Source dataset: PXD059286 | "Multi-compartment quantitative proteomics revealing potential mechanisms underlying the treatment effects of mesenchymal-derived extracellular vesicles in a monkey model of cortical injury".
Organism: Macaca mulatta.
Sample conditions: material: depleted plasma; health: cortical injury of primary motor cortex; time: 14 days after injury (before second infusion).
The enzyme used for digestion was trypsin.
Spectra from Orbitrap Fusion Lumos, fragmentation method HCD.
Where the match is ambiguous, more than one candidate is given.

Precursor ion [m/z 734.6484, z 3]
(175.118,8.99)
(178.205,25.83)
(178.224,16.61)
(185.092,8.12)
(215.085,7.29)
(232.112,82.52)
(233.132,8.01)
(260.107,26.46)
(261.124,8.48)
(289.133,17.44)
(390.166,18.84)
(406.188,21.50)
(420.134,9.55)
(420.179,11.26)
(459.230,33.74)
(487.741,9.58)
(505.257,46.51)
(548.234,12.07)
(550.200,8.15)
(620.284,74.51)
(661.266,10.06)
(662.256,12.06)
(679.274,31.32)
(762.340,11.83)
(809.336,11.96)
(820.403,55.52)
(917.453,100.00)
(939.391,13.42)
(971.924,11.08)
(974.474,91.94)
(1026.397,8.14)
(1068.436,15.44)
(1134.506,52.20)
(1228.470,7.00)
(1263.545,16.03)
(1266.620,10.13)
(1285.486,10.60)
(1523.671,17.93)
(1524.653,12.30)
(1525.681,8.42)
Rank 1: C[Carbamidomethyl]VC[Carbamidomethyl]KMPYEC[Carbamidomethyl]GPSLDVC[Carbamidomethyl]AR
Probability correct: 0.99
Chemical formula: C89H144N26O29S5 | Mass error: +1.7 ppm | Neutral mass: 2200.923 Da
Fragment matches: 917.453 -> y8+; 974.474 -> y9+; 232.112 -> a2+; 620.284 -> y5+; 820.403 -> y7+; 1134.506 -> y10+; 505.257 -> y4+; 459.230 -> y8++; 679.274 -> b5+; 260.107 -> b2+; 406.188 -> y3+; 390.166 -> int. PYE; 1523.671 -> y13+; 289.133 -> int. C[Carbamidomethyl]K; 1263.545 -> y11+; 1068.436 -> b8+; 939.391 -> b7+; 548.234 -> b4+; 762.340 -> y13++; 971.924 -> y16++; 1285.486 -> b10+; 661.266 -> b5-H2O+; 487.741 -> y9++; 420.134 -> b3+; 175.118 -> y1+; 261.124 -> int. PY; 550.200 -> int. PYEC[Carbamidomethyl]; 185.092 -> int. PS; 1228.470 -> b9+